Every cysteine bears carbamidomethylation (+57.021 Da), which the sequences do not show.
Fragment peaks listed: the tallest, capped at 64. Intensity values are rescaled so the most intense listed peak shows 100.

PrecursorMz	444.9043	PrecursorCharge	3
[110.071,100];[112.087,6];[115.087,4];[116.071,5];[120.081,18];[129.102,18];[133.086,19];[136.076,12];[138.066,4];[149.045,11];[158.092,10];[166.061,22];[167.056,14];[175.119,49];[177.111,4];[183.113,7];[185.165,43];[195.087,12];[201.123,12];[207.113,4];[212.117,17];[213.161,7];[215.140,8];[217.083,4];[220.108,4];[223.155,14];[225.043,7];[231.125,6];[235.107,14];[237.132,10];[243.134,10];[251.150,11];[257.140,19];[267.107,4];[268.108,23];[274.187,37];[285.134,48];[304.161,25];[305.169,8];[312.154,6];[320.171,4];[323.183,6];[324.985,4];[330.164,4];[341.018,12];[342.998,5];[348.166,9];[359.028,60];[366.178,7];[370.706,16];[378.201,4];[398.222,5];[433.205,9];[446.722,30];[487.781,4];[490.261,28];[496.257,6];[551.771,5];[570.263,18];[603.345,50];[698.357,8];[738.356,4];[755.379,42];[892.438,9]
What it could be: {"VIEVHGKHEER": "firm, 99%"}
Elemental formula: C57H93N19O18
Share of listed intensity explained: 39%
Bonds covered: 9 of 10
Protein match: Alpha-crystallin B chain (Cryab, P23927)
Position in protein: 97-107
Taxon: Mus musculus
Neutral mass: 1331.691 Da
Termini: one end was not made by the enzyme
Order not shown by the fragments: V1-I2
Fragment assignments: 110.071 H immonium; 112.087 R-NH3 immonium; 158.092 y1-NH3; 175.119 y1; 185.165 a2; 213.161 b2; 304.161 y2; 323.183 int HGK; 348.166 int EVH-H2O; 366.178 int EVH; 433.205 y3; 446.722 y7^2; 496.257 y8^2; 551.771 y9-H2O^2; 570.263 y4; 698.357 y5; 738.356 y6-NH3; 755.379 y6; 892.438 y7

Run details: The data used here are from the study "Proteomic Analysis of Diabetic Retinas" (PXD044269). Sample organism: Mus musculus. Experimental condition: strain: C57BL/6J; material: retina; extract: global proteome (no glycan enrichment). Enzyme: trypsin. MS instrument: LTQ Orbitrap Velos | fragmentation: HCD.